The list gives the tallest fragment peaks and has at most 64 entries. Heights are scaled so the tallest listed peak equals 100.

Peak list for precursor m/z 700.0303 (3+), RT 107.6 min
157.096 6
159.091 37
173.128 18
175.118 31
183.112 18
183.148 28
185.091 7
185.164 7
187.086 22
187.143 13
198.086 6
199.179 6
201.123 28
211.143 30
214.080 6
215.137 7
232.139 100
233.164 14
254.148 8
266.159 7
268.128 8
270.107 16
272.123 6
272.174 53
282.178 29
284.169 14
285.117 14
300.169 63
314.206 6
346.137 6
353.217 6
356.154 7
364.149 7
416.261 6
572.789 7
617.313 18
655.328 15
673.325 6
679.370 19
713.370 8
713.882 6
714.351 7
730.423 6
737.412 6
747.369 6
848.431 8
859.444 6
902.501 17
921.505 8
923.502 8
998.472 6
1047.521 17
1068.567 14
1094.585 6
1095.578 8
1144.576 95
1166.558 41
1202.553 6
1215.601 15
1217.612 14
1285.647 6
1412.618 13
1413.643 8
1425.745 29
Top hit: LWASGSAPLAPSTIEWFHK - 90%
Mods: none
Elemental formula: C100H144N24O26
Mass error: +0.3 ppm
Bond coverage: 8 of 18
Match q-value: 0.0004
Observed mass: 2097.069 Da
Order not shown by the fragments: L1-W2, A3-A7, P8-L9, S12-T13, I14-E15, W16-F17, H18-K19
Fragment assignments:
m/z 159.091: imm. W
m/z 266.159: y(2)-H2O
m/z 272.174: a(2)
m/z 282.178: APL internal
m/z 284.169: y(2)
m/z 300.169: b(2)
m/z 353.217: APLA internal
m/z 572.789: y(9)^2+
m/z 617.313: y(4)
m/z 655.328: b(7)-H2O
m/z 673.325: b(7)
m/z 713.370: y(12)^2+
m/z 859.444: y(6)
m/z 1047.521: y(8)
m/z 1144.576: y(9)
m/z 1215.601: y(10)
m/z 1425.745: y(12)

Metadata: Cleaved with trypsin. The experiment used Q Exactive as its mass spectrometer.